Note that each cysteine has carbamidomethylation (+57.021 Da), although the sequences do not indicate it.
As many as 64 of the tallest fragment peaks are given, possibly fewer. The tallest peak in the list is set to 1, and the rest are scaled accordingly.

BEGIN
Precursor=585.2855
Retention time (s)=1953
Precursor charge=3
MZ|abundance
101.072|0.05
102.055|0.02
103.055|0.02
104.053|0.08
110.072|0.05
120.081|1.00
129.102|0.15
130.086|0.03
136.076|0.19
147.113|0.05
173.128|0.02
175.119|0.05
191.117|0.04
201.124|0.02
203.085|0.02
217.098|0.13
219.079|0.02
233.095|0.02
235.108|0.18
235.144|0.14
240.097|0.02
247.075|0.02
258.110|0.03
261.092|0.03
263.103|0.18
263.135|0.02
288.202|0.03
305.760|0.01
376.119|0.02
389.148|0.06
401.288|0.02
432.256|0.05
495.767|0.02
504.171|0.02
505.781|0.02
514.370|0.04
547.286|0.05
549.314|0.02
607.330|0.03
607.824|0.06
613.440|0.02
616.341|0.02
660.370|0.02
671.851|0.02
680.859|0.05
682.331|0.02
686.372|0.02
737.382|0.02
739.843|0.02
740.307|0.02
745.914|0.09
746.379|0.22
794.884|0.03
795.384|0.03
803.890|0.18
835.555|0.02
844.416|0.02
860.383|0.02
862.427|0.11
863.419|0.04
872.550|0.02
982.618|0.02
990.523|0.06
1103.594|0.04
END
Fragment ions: {"147.113": "y1", "432.256": "y3", "547.286": "y4", "660.370": "y5", "862.427": "y7", "990.523": "y8", "495.767": "y8^2", "1103.594": "y9", "616.341": "y10^2", "680.859": "y11^2", "746.379": "y12^2", "803.890": "y13^2", "263.103": "b2", "739.843": "b12^2", "129.102": "y1-H2O", "130.086": "y1-NH3", "844.416": "y7-H2O", "607.330": "y10-H2O^2", "607.824": "y10-NH3^2", "671.851": "y11-H2O^2", "737.382": "y12-H2O^2", "794.884": "y13-H2O^2", "795.384": "y13-NH3^2", "235.108": "a2", "173.128": "SI-CO internal", "201.124": "SI internal", "219.079": "DM-CO internal", "233.095": "ME-CO internal", "240.097": "EQ-H2O internal", "247.075": "DM internal", "258.110": "EQ internal", "261.092": "ME internal", "376.119": "DME internal", "389.148": "MEQ internal", "101.072": "imm(Q)", "102.055": "imm(E)", "104.053": "imm(M)", "120.081": "imm(F)"}
Proposed peptides:
* FDMEQLKDSIDREK	confident
Modified residues: none; Chemical formula: C74H120N20O27S; Calculated mass: 1752.8352 Da; Mass error: -0.3 ppm; Backbone bonds with an ion: 12 of 13; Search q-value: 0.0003; Protein: Platelet-activating factor acetylhydrolase (PLA2G7, Q13093); Residues: 253-266; Order taken from the database: D8-S9
Probably co-isolated: YVGGQEHFAHLLILR (3+), giving y1 175.119, y2 288.202, y3 401.288, y4 514.370, y7 835.555, y8 982.618

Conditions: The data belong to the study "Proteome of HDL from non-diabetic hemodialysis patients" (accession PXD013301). Derived from Homo sapiens. The study characterises the protein composition of HDL particles isolated from plasma of non-diabetic hemodialysis patients and compares it with HDL from healthy potential kidney donors. Label-free quantification identifies HDL proteins that are more or less abundant in hemodialysis patients. Conditions of this sample: material: HDL from plasma; clinical group: hemodialysis, non-diabetic. Cleavage enzyme: trypsin. For these measurements the instrument was Q Exactive.